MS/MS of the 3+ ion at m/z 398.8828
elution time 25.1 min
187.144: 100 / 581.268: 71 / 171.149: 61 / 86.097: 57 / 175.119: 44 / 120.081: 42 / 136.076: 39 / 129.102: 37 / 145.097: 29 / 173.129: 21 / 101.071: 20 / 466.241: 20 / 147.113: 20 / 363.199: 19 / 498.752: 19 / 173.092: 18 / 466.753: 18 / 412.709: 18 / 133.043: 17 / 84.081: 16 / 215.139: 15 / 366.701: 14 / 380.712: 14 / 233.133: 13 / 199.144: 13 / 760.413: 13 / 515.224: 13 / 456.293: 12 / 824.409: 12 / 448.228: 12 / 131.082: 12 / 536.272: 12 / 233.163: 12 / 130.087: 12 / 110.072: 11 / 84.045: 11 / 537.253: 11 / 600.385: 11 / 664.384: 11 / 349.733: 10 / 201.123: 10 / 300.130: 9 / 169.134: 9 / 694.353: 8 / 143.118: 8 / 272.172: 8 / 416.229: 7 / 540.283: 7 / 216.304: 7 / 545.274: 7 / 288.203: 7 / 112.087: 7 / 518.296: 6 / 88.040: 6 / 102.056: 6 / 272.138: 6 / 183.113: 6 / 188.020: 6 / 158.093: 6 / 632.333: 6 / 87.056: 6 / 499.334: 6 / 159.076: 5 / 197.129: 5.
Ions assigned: a2 at 171.15; Imm-L/I at 86.10; y1 at 175.12; y8^2+ at 498.75; y8-64^2+ at 466.75; y6^2+ at 412.71; Imm-C(cam) at 133.04; Imm-K-17 at 84.08; y6-64^2+ at 380.71; b2 at 199.14; y6-64 at 760.41; y6 at 824.41; y7^2+ at 448.23; y5-64 at 600.39; y5 at 664.38; y7-64^2+ at 416.23; Imm-R-17 at 112.09; y1-17 at 158.09; y4-64 at 499.33
Shortlist: {"VVTAC[Carbamidomethyl]TM[Oxidation]LKR": 0.99}
Modifications: carbamidomethylation on C5 and oxidation on M7
Chemical formula: C49H91N15O15S2
Theoretical neutral mass: 1193.6260 Da
Precursor mass error: +0.4 ppm
Cleavages seen: 5 of 9
Protein: proteasome endopeptidase complex (Esi_0232_0007, D7FSE0)
Protein positions: 142-151
Protein's organism: Ectocarpus siliculosus
Measured neutral mass: 1193.627 Da
Residues the ladder does not order: T6-K9

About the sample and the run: The biological source of the sample is Ectocarpus siliculosus. The sample: strain: Ec32; material: histones from isolated nuclei; extract: acid-extracted histones, SDS-PAGE gel band, protease digest. Protease: trypsin. The measurements used Q Exactive HF-X as the mass spectrometer and HCD for fragmentation.